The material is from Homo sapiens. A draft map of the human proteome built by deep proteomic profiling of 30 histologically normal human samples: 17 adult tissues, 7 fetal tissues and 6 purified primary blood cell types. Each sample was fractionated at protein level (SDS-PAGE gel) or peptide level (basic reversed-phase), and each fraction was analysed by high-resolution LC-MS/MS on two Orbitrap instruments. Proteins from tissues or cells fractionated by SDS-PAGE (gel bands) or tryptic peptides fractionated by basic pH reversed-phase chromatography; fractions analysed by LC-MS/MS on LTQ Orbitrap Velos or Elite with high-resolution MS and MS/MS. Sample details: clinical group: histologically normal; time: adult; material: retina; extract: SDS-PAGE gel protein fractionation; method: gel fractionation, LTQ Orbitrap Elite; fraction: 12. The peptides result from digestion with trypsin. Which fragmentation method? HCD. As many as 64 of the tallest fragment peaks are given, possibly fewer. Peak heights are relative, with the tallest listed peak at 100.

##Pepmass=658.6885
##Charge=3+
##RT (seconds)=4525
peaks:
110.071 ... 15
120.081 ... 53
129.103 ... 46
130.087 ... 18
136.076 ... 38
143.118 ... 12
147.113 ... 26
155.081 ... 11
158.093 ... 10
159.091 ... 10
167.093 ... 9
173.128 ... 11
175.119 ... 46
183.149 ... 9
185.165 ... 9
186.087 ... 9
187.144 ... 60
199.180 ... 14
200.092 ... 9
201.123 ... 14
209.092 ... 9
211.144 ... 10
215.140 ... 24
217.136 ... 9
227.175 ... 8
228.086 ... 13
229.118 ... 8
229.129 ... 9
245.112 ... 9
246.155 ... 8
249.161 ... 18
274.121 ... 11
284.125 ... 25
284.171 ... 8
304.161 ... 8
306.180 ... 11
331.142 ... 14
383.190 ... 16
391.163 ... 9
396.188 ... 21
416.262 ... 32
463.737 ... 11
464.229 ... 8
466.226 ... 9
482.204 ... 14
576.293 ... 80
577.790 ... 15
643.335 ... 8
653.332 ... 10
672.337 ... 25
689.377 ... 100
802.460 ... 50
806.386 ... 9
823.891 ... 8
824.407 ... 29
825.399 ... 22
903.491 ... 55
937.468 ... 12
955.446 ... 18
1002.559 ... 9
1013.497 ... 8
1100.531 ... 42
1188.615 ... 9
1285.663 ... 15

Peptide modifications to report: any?
Yes. What should be reported: carbamidomethylation on C14.

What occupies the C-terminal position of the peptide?
Arginine [R].

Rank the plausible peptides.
{"QGLDKFPGEVTLLC(cam)GIAR": 0.99}

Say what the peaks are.
120.081: imm. F
155.081: int. PG
158.093: a2
173.128: int. VT-CO
175.119: y1
186.087: b2
187.144: int. TL-CO
199.180: int. LL-CO
201.123: int. VT
215.140: int. TL
227.175: int. LL
229.118: int. LD
229.129: y2-NH3
246.155: y2
274.121: int. LC(cam)
284.125: int. PGE
331.142: int. LC(cam)G
383.190: int. PGEV
396.188: b4-H2O
416.262: y4
576.293: y5
577.790: b11-H2O++
643.335: b12++
672.337: b6-NH3
689.377: y6
802.460: y7
903.491: y8
955.446: b9-NH3
1002.559: y9
1285.663: b12